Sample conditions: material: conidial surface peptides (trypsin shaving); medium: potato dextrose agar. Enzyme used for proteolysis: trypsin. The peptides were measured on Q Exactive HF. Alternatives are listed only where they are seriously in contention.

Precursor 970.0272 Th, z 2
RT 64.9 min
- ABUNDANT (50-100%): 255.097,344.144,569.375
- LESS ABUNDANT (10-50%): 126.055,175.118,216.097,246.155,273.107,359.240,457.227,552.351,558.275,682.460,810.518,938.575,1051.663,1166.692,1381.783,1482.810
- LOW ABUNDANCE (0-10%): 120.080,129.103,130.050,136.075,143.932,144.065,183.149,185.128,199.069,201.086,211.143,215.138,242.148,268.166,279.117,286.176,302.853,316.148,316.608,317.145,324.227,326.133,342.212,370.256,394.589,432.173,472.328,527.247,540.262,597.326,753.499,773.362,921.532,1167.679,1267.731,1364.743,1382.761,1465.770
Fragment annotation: 175.118 y1, 246.155 y2, 359.240 y3, 472.328 y4, 569.375 y5, 682.460 y6, 753.499 y7, 810.518 y8, 938.575 y9, 1051.663 y10, 1166.692 y11, 1267.731 y12, 1381.783 y13, 1482.810 y14, 144.065 b1, 273.107 b2, 344.144 b3, 457.227 b4, 558.275 b5, 773.362 b7, 342.212 y3-NH3, 552.351 y5-NH3, 1364.743 y13-NH3, 255.097 b2-H2O, 326.133 b3-H2O, 540.262 b5-H2O, 316.148 a3, 183.149 int. LP-CO, 185.128 int. AL, 201.086 int. EA, 211.143 int. LP, 215.138 int. LT, 216.097 int. TN, 242.148 int. LQ, 268.166 int. ALT-H2O, 286.176 int. ALT, 317.145 int. TNT, 324.227 int. LPL, 432.173 int. TNTD
Peptide: (ac)-TEALTNTDLQGALPLIAR [near certain, 99%]
Mods: acetylation on the N-terminus | Calculated mass: 1938.0422 Da | Explained intensity: 89% | Bonds covered: 17 of 17 | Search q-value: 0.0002 | Neutral mass: 1938.040 Da